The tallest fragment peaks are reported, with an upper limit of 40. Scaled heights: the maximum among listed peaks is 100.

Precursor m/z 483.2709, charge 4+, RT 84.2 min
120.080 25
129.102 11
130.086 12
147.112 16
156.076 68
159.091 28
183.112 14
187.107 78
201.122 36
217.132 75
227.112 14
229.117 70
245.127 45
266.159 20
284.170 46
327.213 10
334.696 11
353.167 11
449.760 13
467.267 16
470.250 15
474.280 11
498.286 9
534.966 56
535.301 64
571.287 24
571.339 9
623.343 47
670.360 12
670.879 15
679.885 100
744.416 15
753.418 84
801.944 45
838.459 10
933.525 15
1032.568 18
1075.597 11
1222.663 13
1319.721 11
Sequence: IDVPFIGRPPPAVTWHK (prob. 0.99)
Modified residues: none
Theoretical neutral mass: 1929.0625 Da
Precursor mass error: -4.1 ppm
Explained intensity: 78%
Protein match: Titin (Ttn, A2ASS6)
Location: 23956-23972
Protein's organism: Mus musculus
Order not shown by the fragments: I1-D2, G7-R8, P11-A12, V13-T14
Assigned peaks: 120.08 is imm F, 129.10 is y1-H2O, 130.09 is y1-NH3, 147.11 is y1, 159.09 is imm W, 201.12 is a2, 217.13 is int PF-CO, 227.11 is y3-NH3++, 229.12 is b2, 245.13 is int PF, 266.16 is y2-H2O, 284.17 is y2, 327.21 is int IGR, 449.76 is b8++, 470.25 is y3, 474.28 is int FIGR, 498.29 is b9++, 534.97 is y14+++, 535.30 is y14+++ iso1, 623.34 is y11++, 670.36 is y5, 670.88 is y12-H2O++, 679.89 is y12++, 744.42 is y13-H2O++, 753.42 is y13++, 801.94 is y14++, 838.46 is y7, 1032.57 is y9, 1075.60 is b10-NH3

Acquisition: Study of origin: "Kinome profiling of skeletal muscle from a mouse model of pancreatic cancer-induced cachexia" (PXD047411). The material is from Mus musculus. Protease: trypsin. Run on Q Exactive HF, fragmented with HCD.